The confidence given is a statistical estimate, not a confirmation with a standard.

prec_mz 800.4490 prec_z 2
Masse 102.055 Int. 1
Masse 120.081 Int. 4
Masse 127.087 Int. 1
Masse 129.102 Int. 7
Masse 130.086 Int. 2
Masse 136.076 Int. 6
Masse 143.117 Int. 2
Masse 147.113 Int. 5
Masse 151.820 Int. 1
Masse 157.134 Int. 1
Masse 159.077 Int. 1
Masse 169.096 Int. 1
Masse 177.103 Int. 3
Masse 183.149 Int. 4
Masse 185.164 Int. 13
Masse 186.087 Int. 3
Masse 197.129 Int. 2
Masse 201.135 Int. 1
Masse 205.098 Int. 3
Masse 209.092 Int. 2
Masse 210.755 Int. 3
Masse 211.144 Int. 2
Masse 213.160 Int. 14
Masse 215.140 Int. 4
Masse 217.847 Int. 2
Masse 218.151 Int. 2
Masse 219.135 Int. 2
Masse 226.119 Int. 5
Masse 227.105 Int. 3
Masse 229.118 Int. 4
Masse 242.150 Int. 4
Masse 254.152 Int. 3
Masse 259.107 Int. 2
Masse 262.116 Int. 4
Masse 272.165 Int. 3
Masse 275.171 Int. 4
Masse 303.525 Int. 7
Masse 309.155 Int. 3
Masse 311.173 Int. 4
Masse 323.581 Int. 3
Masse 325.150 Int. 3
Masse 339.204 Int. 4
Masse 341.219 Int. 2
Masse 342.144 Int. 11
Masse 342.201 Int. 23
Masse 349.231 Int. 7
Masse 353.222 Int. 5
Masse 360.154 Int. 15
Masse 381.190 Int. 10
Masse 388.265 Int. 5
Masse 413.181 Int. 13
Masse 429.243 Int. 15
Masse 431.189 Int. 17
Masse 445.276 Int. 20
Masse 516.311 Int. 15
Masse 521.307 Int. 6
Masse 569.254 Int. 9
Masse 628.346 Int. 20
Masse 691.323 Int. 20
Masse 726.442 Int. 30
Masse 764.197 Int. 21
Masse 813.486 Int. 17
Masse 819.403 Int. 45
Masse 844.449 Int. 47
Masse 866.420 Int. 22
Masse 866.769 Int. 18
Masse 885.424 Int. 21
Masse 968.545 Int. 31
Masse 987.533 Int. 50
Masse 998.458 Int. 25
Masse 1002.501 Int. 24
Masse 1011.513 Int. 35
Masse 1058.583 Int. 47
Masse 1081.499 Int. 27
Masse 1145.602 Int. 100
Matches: {"LVELSASSSPLAGLQK": 0.99}
Elemental formula: C70H122N18O24; Theoretical neutral mass: 1598.8879 Da; Intensity explained: 38%; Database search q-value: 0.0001; Neutral mass: 1598.883 Da; Order not shown by the fragments: L1-V2, P10-L11, G13-L14
Peak annotations:
  102.06 E immonium
  129.10 y1-H2O
  130.09 y1-NH3
  147.11 y1
  185.16 a2
  213.16 b2
  242.15 LAG internal
  275.17 y2
  339.20 PLAG internal
  342.20 b3
  445.28 y4
  516.31 y5
  726.44 y7
  813.49 y8
  987.53 y10
  1058.58 y11
  1145.60 y12

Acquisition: The sample was sourced from Chlamydomonas reinhardtii. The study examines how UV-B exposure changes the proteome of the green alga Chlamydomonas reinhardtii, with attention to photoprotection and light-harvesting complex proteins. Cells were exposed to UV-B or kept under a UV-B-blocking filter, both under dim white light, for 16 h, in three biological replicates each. Sample conditions: material: cells, membrane-enriched pellet; treatment: control (UV-B blocked); time: 16 h; medium: High Salt Medium. Digestion was done with trypsin. Analysis was carried out on Q Exactive HF.